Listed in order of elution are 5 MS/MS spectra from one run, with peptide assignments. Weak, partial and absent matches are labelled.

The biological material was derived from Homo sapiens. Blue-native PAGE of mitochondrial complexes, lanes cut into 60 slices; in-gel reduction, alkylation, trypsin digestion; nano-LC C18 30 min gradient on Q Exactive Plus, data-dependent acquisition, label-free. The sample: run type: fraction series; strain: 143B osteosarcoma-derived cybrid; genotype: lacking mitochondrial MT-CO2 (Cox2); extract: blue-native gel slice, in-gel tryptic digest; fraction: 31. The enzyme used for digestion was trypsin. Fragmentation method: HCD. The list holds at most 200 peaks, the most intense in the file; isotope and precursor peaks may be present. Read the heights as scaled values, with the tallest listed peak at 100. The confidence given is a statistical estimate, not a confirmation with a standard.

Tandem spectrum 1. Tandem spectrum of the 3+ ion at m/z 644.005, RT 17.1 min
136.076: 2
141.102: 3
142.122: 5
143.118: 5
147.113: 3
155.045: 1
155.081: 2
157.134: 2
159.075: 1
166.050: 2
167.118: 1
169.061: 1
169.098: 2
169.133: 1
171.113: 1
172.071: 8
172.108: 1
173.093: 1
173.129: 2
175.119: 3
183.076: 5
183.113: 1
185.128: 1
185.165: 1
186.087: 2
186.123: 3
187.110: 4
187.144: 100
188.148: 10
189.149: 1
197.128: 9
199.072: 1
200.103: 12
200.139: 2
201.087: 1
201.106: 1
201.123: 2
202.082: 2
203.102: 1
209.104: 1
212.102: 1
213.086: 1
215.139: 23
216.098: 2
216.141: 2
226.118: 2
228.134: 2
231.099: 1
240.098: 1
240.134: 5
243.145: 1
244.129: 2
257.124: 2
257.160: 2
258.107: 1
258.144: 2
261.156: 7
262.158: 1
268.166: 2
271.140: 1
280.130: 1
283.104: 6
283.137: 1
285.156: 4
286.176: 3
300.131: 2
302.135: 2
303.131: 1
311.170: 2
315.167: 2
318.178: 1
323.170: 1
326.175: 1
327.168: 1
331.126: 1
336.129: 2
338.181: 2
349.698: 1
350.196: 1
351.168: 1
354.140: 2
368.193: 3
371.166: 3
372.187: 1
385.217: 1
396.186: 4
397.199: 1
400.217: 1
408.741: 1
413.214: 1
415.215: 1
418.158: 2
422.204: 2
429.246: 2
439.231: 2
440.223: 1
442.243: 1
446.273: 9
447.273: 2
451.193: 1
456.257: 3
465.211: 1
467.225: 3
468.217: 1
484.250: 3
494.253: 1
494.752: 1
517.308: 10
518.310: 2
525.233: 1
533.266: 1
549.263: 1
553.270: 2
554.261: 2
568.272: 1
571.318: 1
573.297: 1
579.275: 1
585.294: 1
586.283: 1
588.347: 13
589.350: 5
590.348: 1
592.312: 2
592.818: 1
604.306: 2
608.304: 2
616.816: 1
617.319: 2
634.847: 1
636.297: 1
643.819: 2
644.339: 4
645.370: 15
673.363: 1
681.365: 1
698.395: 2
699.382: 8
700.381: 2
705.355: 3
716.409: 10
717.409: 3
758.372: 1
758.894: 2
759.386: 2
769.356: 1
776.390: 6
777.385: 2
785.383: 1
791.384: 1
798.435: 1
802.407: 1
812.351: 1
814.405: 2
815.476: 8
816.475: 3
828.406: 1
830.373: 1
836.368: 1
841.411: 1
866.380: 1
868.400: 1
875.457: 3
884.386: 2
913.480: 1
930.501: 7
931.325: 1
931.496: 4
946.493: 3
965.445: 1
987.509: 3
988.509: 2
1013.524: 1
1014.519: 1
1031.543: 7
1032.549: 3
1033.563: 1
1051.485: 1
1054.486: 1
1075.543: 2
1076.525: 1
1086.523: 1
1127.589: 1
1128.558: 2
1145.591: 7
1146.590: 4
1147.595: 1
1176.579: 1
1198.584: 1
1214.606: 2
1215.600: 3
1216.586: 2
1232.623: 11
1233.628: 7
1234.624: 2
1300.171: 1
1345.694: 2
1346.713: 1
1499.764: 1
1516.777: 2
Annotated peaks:
- 187.144: a2
- 215.139: b2
- 588.347: y5
- 200.103: int. AQ
- 1232.623: y11
- 517.308: y4
- 188.148: a2 M+1
- 716.409: y6
- 197.128: b2-H2O
- 446.273: y3
- 699.382: y6-NH3
- 815.476: y7
- 172.071: int. GN
- 930.501: y8
- 1145.591: y10
- 261.156: y2
- 1233.628: y11 M+1
- 1031.543: y9
- 589.350: y5 M+1
- 285.156: int. GNL
- 1146.590: y10 M+1
- 147.113: y1
- 456.257: int. QAAK(+57.02)
- 286.176: b3
- 717.409: y6 M+1
- 1215.600: y11-NH3
- 1032.549: y9 M+1
- 371.166: int. AQGN
- 816.475: y7 M+1
- 257.124: int. AQG
- 300.131: int. QGN
- 700.381: y6-NH3 M+1
- 268.166: b3-H2O
- 201.123: int. LS
- 216.141: b2 M+1
- 1234.624: y11 M+2
- 228.134: int. NL
- 200.139: int. NL-CO
- 257.160: int. AK(+57.02)
- 814.405: y15-NH3++
- 447.273: y3 M+1
- 1345.694: y12
- 518.310: y4 M+1
- 216.098: int. NT
- 202.082: int. SN
- 418.158: int. SNTD
- 1128.558: y10-NH3
- 758.894: y14++
- 608.304: y11-NH3++
- 617.319: y11++ M+1
- 1516.777: y14
- 186.087: int. QG
- 315.167: int. NLS
- 157.134: int. IA-CO
- 1214.606: b12
- 244.129: y2-NH3
- 429.246: y3-NH3
- 173.129: int. LS-CO
- 183.113: int. LS-H2O
- 673.363: y12++
- 303.131: int. SNT
- 573.297: y10++
- 1147.595: y10 M+2
- 571.318: y5-NH3
- 1014.519: y9-NH3
- 568.272: b6-NH3
- 616.816: y11++
- 590.348: y5 M+2
- 172.108: int. AQ-CO
- 185.128: int. IA
- 1499.764: y14-NH3
- 913.480: y8-NH3
- 413.214: int. QGNL
- 262.158: y2 M+1
- 331.126: int. NTD
- 372.187: int. GNLS
- 1127.589: y10-H2O
- 201.106: int. AQ M+1
- 585.294: b6
- 189.149: a2 M+2
- 243.145: y2-H2O
- 271.140: int. QAA
- 350.196: y6-NH3++
- 1013.524: y9-H2O
- 442.243: int. AAK(+57.02)N
- 681.365: b7-NH3
ID: TIAQGNLSNTDVQAAK(+57.02)NK
Confidence: 0.90
Elemental formula: C79H136N26O30; Source protein: Cytochrome b-c1 complex subunit 2, mitochondrial (UQCRC2, P22695); Stretches of unproven order: T1-I2, G5-N6

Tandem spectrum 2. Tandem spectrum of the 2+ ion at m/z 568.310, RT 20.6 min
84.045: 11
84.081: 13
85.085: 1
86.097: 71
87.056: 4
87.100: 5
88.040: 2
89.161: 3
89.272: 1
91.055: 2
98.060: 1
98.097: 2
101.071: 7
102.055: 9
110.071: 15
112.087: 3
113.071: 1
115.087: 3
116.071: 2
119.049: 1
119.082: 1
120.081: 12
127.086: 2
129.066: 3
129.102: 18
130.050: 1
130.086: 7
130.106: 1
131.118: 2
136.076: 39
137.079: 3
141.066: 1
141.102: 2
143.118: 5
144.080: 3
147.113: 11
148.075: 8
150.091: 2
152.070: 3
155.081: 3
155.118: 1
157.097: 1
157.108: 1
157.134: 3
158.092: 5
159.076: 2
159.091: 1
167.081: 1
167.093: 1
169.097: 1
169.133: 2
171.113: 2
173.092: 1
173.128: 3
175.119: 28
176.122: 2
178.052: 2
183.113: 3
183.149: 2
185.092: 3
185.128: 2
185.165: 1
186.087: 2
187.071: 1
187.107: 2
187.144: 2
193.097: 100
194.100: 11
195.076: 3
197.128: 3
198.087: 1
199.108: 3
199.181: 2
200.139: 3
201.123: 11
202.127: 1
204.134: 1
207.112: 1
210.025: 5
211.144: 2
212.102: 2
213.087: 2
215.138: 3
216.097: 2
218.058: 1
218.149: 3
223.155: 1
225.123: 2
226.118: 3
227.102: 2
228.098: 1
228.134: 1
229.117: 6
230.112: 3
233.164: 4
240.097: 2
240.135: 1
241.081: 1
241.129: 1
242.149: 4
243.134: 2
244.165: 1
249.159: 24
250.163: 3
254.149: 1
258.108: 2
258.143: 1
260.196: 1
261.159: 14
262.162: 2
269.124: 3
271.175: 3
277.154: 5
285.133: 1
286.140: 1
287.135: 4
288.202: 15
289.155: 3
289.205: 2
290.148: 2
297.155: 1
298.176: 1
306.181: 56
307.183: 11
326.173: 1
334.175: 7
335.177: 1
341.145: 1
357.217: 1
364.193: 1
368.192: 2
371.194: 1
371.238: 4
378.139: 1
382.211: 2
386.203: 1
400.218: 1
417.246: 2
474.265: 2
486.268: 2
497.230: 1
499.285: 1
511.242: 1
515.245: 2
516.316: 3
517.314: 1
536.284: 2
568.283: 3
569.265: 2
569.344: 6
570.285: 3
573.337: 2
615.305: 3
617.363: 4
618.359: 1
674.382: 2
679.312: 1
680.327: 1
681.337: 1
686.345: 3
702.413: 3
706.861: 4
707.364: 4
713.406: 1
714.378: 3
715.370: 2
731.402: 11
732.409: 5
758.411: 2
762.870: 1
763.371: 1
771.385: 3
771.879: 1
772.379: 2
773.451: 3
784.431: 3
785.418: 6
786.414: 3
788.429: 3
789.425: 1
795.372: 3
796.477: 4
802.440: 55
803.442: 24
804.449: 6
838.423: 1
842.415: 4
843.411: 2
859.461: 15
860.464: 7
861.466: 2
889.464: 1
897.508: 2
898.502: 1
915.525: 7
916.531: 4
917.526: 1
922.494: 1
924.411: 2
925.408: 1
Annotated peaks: none
ID: no reliable match

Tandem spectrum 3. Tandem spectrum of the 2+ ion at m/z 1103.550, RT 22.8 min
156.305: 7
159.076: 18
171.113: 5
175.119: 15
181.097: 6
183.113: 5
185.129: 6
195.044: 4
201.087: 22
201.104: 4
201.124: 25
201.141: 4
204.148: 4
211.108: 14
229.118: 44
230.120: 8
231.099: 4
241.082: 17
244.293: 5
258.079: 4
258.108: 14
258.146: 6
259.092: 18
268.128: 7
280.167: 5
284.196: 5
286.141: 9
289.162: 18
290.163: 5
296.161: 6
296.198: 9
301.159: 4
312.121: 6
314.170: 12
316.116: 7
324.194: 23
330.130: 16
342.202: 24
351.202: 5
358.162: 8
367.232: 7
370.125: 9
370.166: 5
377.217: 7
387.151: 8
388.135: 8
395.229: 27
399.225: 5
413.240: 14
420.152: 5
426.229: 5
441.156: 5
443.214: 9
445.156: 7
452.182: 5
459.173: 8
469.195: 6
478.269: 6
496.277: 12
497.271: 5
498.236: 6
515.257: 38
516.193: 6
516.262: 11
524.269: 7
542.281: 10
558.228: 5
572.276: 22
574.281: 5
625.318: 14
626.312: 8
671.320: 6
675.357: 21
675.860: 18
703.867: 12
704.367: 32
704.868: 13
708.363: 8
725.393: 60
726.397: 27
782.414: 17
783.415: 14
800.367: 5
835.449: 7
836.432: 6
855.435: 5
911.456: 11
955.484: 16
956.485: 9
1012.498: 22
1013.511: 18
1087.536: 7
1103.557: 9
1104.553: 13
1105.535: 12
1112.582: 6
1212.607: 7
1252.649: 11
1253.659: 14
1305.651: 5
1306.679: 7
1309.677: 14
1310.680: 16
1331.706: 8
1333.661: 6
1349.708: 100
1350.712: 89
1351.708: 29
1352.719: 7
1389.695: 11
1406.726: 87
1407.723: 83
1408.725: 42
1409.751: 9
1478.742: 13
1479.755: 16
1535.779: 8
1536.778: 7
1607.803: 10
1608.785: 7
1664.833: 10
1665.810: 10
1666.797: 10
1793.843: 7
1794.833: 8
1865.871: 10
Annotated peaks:
- 1406.726: y12
- 1407.723: y12 M+1
- 725.393: y6
- 229.118: b2
- 1408.725: y12 M+2
- 515.257: y4
- 395.229: b4-H2O
- 726.397: y6 M+1
- 201.124: a2
- 342.202: b3
- 324.194: b3-H2O
- 1012.498: y8
- 201.087: int. AE
- 289.162: y2
- 259.092: int. EE
- 241.082: int. EE-H2O
- 330.130: int. AEE
- 1310.680: y11 M+1
- 175.119: y1
- 211.108: b2-H2O
- 1309.677: y11
- 413.240: b4
- 496.277: int. PPTVT
- 703.867: y12++
- 314.170: int. IAE
- 911.456: y7
- 516.262: y4 M+1
- 1389.695: y12-NH3
- 542.281: b5
- 443.214: int. IAEE
- 370.125: int. EEE-H2O
- 459.173: int. AEEE
- 230.120: b2 M+1
- 1794.833: y15 M+1
- 1535.779: y13
- 708.363: y6-NH3
- 388.135: int. EEE
- 1536.778: y13 M+1
- 1793.843: y15
- 524.269: b5-H2O
- 671.320: b6
- 312.121: int. AEE-H2O
- 296.161: int. PPT
- 185.129: int. IA
- 800.367: b7
- 290.163: y2 M+1
- 399.225: int. PTVT
- 284.196: int. VIA
- 231.099: int. EE-CO
ID: EVIAEEEPPTVTE(+57.02)PLPENR
Confidence: 0.75

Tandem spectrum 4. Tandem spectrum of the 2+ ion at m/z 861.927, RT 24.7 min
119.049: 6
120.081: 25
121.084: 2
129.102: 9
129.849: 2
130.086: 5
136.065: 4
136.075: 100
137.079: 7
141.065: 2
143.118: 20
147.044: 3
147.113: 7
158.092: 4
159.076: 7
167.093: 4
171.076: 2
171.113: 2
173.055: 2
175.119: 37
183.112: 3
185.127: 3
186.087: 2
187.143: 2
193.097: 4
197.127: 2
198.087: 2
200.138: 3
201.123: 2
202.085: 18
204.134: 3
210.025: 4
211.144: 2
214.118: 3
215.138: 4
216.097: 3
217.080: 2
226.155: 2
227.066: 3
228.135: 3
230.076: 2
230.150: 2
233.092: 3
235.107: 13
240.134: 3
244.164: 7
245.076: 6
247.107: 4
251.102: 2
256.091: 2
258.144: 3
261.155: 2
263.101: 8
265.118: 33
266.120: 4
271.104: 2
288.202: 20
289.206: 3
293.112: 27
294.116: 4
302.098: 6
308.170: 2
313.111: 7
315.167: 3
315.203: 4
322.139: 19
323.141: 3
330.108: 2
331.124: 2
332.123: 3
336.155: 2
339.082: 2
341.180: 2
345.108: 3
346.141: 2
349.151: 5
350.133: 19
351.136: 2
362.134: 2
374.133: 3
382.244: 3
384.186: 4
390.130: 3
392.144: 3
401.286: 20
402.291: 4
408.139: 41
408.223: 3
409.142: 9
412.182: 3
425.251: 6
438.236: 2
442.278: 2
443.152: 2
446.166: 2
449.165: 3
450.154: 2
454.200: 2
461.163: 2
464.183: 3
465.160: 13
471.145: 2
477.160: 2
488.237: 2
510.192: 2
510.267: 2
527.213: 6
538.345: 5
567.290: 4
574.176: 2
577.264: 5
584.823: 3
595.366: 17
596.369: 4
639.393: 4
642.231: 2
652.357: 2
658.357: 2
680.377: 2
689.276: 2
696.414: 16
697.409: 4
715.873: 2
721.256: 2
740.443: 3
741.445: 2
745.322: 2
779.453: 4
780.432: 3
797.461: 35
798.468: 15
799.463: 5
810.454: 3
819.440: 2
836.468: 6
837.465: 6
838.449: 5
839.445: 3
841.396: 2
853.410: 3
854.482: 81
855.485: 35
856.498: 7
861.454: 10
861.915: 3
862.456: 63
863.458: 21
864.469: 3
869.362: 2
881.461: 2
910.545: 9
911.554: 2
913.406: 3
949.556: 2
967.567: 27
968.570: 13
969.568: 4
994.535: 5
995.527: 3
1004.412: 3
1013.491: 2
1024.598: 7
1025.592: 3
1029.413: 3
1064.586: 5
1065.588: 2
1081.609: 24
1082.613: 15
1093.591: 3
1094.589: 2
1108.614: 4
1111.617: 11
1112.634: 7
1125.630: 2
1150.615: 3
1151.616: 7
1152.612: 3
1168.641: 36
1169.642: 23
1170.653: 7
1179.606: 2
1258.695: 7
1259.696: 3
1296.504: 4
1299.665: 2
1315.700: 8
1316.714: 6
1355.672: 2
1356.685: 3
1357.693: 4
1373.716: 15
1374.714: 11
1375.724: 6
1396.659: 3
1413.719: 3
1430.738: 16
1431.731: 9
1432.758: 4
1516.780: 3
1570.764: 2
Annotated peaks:
- 136.075: imm(Y)
- 854.482: y7
- 408.139: b3
- 175.119: y1
- 1168.641: y10
- 855.485: y7 M+1
- 797.461: y6
- 265.118: a2
- 293.112: b2
- 967.567: y8
- 120.081: imm(F)
- 1081.609: y9
- 1169.642: y10 M+1
- 401.286: y3
- 143.118: int. LG-CO
- 288.202: y2
- 350.133: int. DFS
- 595.366: y4
- 696.414: y5
- 1430.738: y12
- 1082.613: y9 M+1
- 798.468: y6 M+1
- 968.570: y8 M+1
- 235.107: int. FS
- 409.142: b3 M+1
- 1431.731: y12 M+1
- 1315.700: y11
- 263.101: int. DF
- 159.076: int. GT
- 1151.616: y10-NH3
- 1170.653: y10 M+2
- 137.079: imm(Y) M+1
- 836.468: y7-H2O
- 245.076: int. ED
- 1316.714: y11 M+1
- 837.465: y7-H2O M+1
- 1064.586: y9-NH3
- 349.151: int. FSN
- 266.120: a2 M+1
- 294.116: b2 M+1
- 402.291: y3 M+1
- 779.453: y6-H2O
- 596.369: y4 M+1
- 969.568: y8 M+2
- 158.092: y1-NH3
- 200.138: int. NL-CO
- 227.066: int. ED-H2O
- 315.167: int. SNL
- 332.123: int. DFS-H2O
- 584.823: y10++
- 390.130: b3-H2O
- 228.135: int. NL
- 1152.612: y10-NH3 M+1
- 853.410: precursor-NH3++
- 1413.719: y12-NH3
- 374.133: int. EDF-H2O
- 289.206: y2 M+1
- 392.144: int. EDF
- 780.432: y6-NH3
- 454.200: int. GTTH(+57.02)
- 1065.588: y9-NH3 M+1
- 308.170: int. H(+57.02)L
- 715.873: y12++
- 351.136: int. DFS M+1
- 510.267: int. TTH(+57.02)L
- 171.113: int. LG
- 658.357: y11++
- 949.556: y8-H2O
- 217.080: int. ED-CO
- 121.084: imm(F) M+1
- 141.065: int. GT-H2O
- 869.362: b7
ID: YEDFSNLGTTH(+57.02)LLR
Confidence: 0.70

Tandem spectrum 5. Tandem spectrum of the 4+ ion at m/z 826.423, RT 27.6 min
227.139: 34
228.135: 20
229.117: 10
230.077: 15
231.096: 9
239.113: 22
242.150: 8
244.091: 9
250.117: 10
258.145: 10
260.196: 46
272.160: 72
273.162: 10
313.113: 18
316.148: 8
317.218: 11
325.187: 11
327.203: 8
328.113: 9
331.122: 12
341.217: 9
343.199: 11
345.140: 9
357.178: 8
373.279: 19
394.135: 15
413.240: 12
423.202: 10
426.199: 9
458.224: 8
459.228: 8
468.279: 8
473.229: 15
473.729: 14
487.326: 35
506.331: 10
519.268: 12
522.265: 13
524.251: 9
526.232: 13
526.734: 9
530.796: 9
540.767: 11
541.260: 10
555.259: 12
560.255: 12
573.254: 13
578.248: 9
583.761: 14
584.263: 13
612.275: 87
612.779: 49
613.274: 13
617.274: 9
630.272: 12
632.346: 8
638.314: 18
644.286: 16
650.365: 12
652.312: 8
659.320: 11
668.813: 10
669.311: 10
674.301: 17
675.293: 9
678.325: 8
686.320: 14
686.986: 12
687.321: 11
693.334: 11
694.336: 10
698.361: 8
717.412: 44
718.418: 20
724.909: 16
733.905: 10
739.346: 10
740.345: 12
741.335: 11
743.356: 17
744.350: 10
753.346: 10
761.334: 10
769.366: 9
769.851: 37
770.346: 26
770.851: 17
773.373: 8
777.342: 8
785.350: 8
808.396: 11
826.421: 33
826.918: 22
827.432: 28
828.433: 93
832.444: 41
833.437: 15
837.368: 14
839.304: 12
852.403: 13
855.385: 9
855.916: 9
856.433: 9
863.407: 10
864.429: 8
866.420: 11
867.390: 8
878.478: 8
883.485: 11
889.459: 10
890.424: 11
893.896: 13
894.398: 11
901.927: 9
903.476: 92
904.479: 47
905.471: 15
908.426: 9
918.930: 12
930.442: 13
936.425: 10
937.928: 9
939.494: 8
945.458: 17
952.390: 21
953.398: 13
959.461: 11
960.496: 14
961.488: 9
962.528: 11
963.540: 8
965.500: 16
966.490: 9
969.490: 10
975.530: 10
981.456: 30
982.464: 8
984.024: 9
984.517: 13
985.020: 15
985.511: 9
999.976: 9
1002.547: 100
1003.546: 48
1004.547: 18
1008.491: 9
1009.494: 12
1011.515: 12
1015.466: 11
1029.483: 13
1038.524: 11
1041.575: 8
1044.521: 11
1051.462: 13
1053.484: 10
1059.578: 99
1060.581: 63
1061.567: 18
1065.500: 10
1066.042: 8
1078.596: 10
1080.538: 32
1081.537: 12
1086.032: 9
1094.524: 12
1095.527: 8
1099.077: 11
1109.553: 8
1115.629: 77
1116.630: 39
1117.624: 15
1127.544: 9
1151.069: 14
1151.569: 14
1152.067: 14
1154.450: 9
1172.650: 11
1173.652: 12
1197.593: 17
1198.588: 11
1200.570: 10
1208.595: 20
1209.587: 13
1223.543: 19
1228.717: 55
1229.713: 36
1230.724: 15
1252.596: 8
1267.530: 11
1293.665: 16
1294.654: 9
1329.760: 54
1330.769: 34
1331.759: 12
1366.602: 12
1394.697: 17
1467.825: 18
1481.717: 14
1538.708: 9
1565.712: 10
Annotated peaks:
- 1002.547: y9
- 903.476: y8
- 612.275: b10++
- 1115.629: y10
- 272.160: b3
- 1228.717: y11
- 1329.760: y12
- 612.779: b10++ M+1
- 1003.546: y9 M+1
- 904.479: y8 M+1
- 260.196: y2
- 717.412: y6
- 832.444: y7
- 1116.630: y10 M+1
- 769.851: b13++
- 1229.713: y11 M+1
- 487.326: y4
- 1330.769: y12 M+1
- 826.421: precursor++++
- 770.346: b13++ M+1
- 239.113: int. HT
- 718.418: y6 M+1
- 228.135: int. NL
- 373.279: y3
- 1223.543: b10
- 1004.547: y9 M+2
- 770.851: b13++ M+2
- 945.458: b8
- 724.909: y13-H2O++
- 1117.624: y10 M+2
- 985.020: y18++ M+2
- 473.229: b8++
- 1230.724: y11 M+2
- 473.729: b8++ M+1
- 1151.569: b20++ M+1
- 1152.067: b20++ M+2
- 1151.069: b20++
- 1029.483: b18-NH3++
- 984.517: y18++ M+1
- 560.255: int. IDHH(+57.02)
- 1094.524: b19++
- 918.930: b16++
- 669.311: b11++ M+1
- 668.813: b11++
- 273.162: b3 M+1
- 733.905: y13++
- 229.117: int. ID
- 889.459: y23+++
- 761.334: b13-NH3++
- 345.140: int. TEN
- 231.096: int. TE
- 984.024: y18++
- 341.217: int. NLL
- 244.091: int. EN
- 1538.708: b13
- 357.178: int. ENL
- 458.224: int. TENL
- 316.148: int. DIS
ID: TAVIDHH(+57.02)NYDISDLGQHTLIVADTENLLK
Confidence: 0.25
Other contenders: TAVIDH(+57.02)HNYDISDLGQHTLIVADTENLLK - 0.25; TAVID(+57.02)HHNYDISDLGQHTLIVADTENLLK - 0.20